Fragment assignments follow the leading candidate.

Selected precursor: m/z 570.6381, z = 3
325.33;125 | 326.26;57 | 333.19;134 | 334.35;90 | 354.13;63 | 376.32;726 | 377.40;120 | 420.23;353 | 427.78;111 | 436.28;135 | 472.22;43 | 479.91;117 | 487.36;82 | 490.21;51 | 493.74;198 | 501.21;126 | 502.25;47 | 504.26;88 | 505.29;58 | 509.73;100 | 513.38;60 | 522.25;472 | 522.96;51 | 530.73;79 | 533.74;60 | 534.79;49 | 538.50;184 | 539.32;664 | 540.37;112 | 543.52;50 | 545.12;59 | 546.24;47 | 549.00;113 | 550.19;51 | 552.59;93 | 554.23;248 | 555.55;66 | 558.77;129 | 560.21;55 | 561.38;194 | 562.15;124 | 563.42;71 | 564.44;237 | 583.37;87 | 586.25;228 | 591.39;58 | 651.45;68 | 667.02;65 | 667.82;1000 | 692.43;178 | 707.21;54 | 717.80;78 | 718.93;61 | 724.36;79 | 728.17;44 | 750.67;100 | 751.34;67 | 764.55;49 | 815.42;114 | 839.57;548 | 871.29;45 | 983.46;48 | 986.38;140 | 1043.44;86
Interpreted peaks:
ion	m/z
b9²⁺	667.82
y1	376.32
y2	539.32
b5	839.57
b7²⁺	522.25
b5²⁺	420.23
b8²⁺	586.25
b6²⁺	493.74
b4	692.43
b6	986.38
y5²⁺	436.28
y1+i	377.40
y2+i	540.37
y6²⁺	509.73
b7	1043.44
y4	724.36
y7²⁺	591.39
b2	472.22
Peptide: (tmt)-EIGYM(ox)FGQYK(tmt) [secure]
Mods: a TMT 6/10/11-plex tag on the N-terminus, oxidation on M5 and a TMT 6/10/11-plex tag on K10; Formula: C74[13C]8H122N14[15N]2O21S; Theoretical neutral mass: 1708.8900 Da; Precursor mass error: +1.4 ppm; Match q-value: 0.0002; Residues the ladder does not order: E1-I2

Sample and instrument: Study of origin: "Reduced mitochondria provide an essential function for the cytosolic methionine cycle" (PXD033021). The sample under study is from Paratrimastix pyriformis. Conditions of this sample: material: cells; tmt channels: differential centrifugation subcellular fractions (LOPIT). The digestion used trypsin. The measurements used Orbitrap Fusion as the mass spectrometer and CID for fragmentation. Fragment tolerance: 0.5 m/z.